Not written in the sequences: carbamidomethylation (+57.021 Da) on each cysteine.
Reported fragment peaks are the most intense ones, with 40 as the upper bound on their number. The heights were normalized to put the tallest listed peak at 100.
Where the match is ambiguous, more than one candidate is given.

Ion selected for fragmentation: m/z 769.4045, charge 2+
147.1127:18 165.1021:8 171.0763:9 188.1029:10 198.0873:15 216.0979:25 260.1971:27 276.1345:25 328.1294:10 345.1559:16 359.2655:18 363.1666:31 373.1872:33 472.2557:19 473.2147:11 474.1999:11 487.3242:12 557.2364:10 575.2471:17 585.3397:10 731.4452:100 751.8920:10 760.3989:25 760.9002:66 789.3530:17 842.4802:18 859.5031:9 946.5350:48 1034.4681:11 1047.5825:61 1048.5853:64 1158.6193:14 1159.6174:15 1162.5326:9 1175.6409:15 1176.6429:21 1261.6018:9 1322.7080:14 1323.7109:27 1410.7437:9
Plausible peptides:
  QSFQTSQPFQVLK, probability 0.99
Elemental formula: C70H108N18O21
Error: +0.5 ppm
Share of listed intensity explained: 80%
Backbone bonds with an ion: 10 of 12
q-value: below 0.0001
Protein match: DNA polymerase kappa (POLK, Q9UBT6)
Residues: 591-603
Identified fragments:
147.11 y1
188.10 a2
198.09 b2-H2O
216.10 b2
260.20 y2
276.13 internal-FQ
345.16 b3-H2O
359.27 y3
363.17 b3
373.19 internal-QPF
472.26 internal-PFQV
473.21 b4-H2O
474.20 b4-NH3
487.32 y4
575.25 b5-NH3
585.34 internal-PFQVL
731.45 y6
760.40 p-H2O++
789.35 b7-H2O
842.48 y7-NH3
859.50 y7
946.54 y8
1047.58 y9
1048.59 y9 isotope
1158.62 y10-NH3
1159.62 y10-NH3 isotope
1175.64 y10
1176.64 y10 isotope
1322.71 y11

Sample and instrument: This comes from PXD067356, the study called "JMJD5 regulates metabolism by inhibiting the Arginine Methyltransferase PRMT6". The study's record names Homo sapiens and Mus musculus. The sample: genotype: JMJD5 catalytically dead mutant. Proteolysis was carried out with trypsin. Peptides were fragmented with HCD and the spectra were recorded on Orbitrap Fusion Lumos.